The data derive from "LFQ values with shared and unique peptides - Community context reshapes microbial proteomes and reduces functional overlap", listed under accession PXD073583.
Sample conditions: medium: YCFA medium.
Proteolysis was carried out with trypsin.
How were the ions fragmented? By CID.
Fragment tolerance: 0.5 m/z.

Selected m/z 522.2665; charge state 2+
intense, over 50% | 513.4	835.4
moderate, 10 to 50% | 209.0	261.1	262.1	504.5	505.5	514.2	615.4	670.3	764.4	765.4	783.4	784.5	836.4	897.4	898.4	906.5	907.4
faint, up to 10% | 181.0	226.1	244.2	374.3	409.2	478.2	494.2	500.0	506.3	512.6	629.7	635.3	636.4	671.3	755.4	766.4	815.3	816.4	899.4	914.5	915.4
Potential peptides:
1. HAAENFLNK, probability 0.99
Elemental formula: C46H70N14O14
Theoretical neutral mass: 1042.5196 Da
Intensity explained: 75%
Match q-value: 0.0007
Order not shown by the fragments: N5-F6
Peaks accounted for: [(181.0, "a2"), (209.0, "b2"), (244.2, "y2-NH3"), (261.1, "y2"), (374.3, "y3"), (409.2, "b4"), (513.4, "precursor-H2O++"), (635.3, "y5"), (636.4, "y5 isotope"), (670.3, "b6"), (671.3, "b6 isotope"), (755.4, "a7"), (764.4, "y6"), (765.4, "y6 isotope"), (783.4, "b7"), (784.5, "b7 isotope"), (835.4, "y7"), (836.4, "y7 isotope"), (897.4, "b8"), (906.5, "y8"), (907.4, "y8 isotope")]